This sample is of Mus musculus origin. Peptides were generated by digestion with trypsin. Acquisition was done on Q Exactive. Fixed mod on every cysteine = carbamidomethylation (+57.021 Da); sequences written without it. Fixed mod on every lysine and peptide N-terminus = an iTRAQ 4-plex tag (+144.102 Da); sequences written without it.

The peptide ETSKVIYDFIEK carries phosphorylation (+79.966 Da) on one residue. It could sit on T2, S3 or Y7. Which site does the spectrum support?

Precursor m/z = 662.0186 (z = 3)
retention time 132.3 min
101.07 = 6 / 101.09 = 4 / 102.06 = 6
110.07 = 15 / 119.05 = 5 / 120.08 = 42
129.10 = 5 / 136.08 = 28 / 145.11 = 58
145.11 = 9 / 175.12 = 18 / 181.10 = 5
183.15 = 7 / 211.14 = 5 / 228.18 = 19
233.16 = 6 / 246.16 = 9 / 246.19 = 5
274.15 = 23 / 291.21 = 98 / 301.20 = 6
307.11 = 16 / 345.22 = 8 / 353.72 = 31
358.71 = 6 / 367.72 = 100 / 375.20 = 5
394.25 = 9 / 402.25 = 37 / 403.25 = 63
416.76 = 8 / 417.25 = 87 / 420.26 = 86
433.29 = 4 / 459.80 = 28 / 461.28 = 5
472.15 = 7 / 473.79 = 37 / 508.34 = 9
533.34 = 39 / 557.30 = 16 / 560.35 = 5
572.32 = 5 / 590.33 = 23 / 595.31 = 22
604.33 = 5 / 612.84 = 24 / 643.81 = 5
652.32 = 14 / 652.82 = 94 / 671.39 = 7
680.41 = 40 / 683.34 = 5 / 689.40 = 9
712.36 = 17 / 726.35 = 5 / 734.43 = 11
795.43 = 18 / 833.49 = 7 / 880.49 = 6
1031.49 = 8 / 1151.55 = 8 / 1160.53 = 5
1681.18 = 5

ETSKVIY[Phospho]DFIEK, with Y7 as the site. b4(2+) at 367.72, b5(2+) at 417.25 and b6(2+) at 473.79 can be explained by Y7 but not by S3. Y7 fits b4(2+) at 367.72, b5(2+) at 417.25 and b6(2+) at 473.79; the alternative, T2, fails to.

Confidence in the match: confident, 99%
Fragment annotation: y1 291.21, y2 420.26, y3 533.34, y4 680.41, y5 795.43, y7 1151.55, b1 274.15, b2 375.20, b4 734.43, b4(2+) 367.72, b5 833.49, b5(2+) 417.25, b6(2+) 473.79, b7(2+) 595.31, b8(2+) 652.82, b9(2+) 726.35, y2-18 402.25, b4-18(2+) 358.71, b8-18(2+) 643.81, a1 246.16, int TSK 461.28, int IY[Phospho]D 472.15, int TSKV 560.35, immonium E 102.06, immonium F 120.08, immonium Y 136.08, intact tag 145.11